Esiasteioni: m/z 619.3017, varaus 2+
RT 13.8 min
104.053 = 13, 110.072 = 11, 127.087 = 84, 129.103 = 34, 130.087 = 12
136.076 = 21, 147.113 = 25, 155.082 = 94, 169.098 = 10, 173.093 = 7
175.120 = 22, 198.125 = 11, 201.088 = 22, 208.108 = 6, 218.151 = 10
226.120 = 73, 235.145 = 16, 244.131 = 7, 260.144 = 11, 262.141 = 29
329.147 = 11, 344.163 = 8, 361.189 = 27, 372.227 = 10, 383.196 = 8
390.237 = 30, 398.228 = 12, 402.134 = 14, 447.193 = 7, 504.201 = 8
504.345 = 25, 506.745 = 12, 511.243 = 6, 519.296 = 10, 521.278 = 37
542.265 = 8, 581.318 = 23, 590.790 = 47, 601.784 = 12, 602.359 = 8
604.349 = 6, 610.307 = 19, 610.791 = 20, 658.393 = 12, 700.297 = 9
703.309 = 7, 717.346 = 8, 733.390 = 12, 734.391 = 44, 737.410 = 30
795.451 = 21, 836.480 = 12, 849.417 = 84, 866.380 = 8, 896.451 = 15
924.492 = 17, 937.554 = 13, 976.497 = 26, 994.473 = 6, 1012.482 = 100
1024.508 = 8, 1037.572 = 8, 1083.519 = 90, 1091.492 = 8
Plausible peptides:
1) GPAYDNVMKDK	0.99
Modifications: none | Formula: C53H84N14O18S | Bonds covered: 9 of 10 | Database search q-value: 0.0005 | Species: Nitratidesulfovibrio vulgaris | Cleavage: one end was not made by the enzyme | Order not fixed by the main ion series: N6-V7
Peak identities:
104.053 = 13 [immonium M], 110.072 = 11 [?], 127.087 = 84 [a2], 129.103 = 34 [y1-H2O], 130.087 = 12 [y1-NH3]
136.076 = 21 [immonium Y], 147.113 = 25 [y1], 155.082 = 94 [b2], 169.098 = 10 [internal PA], 173.093 = 7 [?]
175.120 = 22 [?], 198.125 = 11 [a3], 201.088 = 22 [?], 208.108 = 6 [b3-H2O], 218.151 = 10 [?]
226.120 = 73 [b3], 235.145 = 16 [?], 244.131 = 7 [y2-H2O], 260.144 = 11 [internal MK], 262.141 = 29 [y2]
329.147 = 11 [internal DNV], 344.163 = 8 [?], 361.189 = 27 [?], 372.227 = 10 [y3-H2O], 383.196 = 8 [?]
390.237 = 30 [y3], 398.228 = 12 [?], 402.134 = 14 [?], 447.193 = 7 [internal PAYD], 504.201 = 8 [?]
504.345 = 25 [?], 506.745 = 12 [y8++], 511.243 = 6 [?], 519.296 = 10 [?], 521.278 = 37 [y4]
542.265 = 8 [y9++], 581.318 = 23 [?], 590.790 = 47 [y10++], 601.784 = 12 [?], 602.359 = 8 [?]
604.349 = 6 [?], 610.307 = 19 [?], 610.791 = 20 [precursor-NH3++], 658.393 = 12 [?], 700.297 = 9 [b7-NH3]
703.309 = 7 [?], 717.346 = 8 [?], 733.390 = 12 [?], 734.391 = 44 [y6], 737.410 = 30 [?]
795.451 = 21 [?], 836.480 = 12 [?], 849.417 = 84 [y7], 866.380 = 8 [?], 896.451 = 15 [?]
924.492 = 17 [?], 937.554 = 13 [?], 976.497 = 26 [?], 994.473 = 6 [y8-H2O], 1012.482 = 100 [y8]
1024.508 = 8 [?], 1037.572 = 8 [?], 1083.519 = 90 [y9], 1091.492 = 8 [b10]

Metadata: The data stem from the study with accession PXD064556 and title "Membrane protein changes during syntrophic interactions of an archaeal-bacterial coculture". Organisms in this study: Nitratidesulfovibrio vulgaris str. Hildenborough and Methanococcus maripaludis S2. Sample conditions: material: whole cells; medium: CCMA medium, anaerobic, 37 °C; time: stationary phase. Digestion protease: trypsin. MS instrument: Orbitrap Exploris 480 | fragmentation: HCD.